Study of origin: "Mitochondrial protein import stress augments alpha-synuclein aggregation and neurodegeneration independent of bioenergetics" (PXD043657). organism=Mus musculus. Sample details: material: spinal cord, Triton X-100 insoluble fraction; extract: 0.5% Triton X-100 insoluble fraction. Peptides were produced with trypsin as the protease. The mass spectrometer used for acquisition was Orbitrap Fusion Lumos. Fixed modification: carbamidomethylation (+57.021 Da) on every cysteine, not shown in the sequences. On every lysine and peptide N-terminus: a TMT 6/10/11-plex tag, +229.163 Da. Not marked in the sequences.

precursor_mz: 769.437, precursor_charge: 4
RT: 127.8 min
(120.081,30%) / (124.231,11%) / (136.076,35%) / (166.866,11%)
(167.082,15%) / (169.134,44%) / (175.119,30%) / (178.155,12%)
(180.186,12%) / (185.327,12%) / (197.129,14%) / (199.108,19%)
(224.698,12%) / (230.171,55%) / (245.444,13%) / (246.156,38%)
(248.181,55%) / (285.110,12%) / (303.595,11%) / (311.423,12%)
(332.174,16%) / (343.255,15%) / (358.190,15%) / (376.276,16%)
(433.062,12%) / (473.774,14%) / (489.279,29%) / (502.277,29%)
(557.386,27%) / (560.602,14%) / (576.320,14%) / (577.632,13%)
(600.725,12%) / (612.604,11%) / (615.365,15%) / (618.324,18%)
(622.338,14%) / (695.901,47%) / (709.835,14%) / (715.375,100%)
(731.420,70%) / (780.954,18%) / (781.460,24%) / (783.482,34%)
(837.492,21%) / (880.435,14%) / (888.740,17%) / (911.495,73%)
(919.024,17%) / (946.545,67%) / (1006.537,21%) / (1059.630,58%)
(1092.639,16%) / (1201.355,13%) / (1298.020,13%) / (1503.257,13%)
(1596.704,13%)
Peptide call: LTLPEYLPPHAVIYIDVPVPEVQSR, 99%
Mods: only the fixed ones
Explained intensity: 62%
Bonds covered: 15 of 24
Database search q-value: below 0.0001
Observed mass: 3073.719 Da
Residues whose order the peaks leave open: T2-L3, P4-E5, P8-H10, I15-V17, P18-V19, V22-S24
Interpreted peaks:
| m/z | ion |
|---|---|
| 715.375 | y6 |
| 911.495 | y8 |
| 731.420 | b11(2+) |
| 946.545 | b6 |
| 1059.630 | b7 |
| 230.171 | whole tag |
| 695.901 | b10(2+) |
| 169.134 | int(VP-CO) |
| 136.076 | imm Y |
| 783.482 | b5 |
| 175.119 | y1 |
| 489.279 | y4 |
| 502.277 | int(PPHAV) |
| 557.386 | b3 |
| 781.460 | b12(2+) iso1 |
| 837.492 | b13(2+) |
| 780.954 | b12(2+) |
| 618.324 | y5 |
| 919.024 | b14(2+) |
| 332.174 | int(PPH) |
| 343.255 | b1 |
| 615.365 | int(PPHAVI) |
| 358.190 | y6(2+) |
| 197.129 | int(VP) |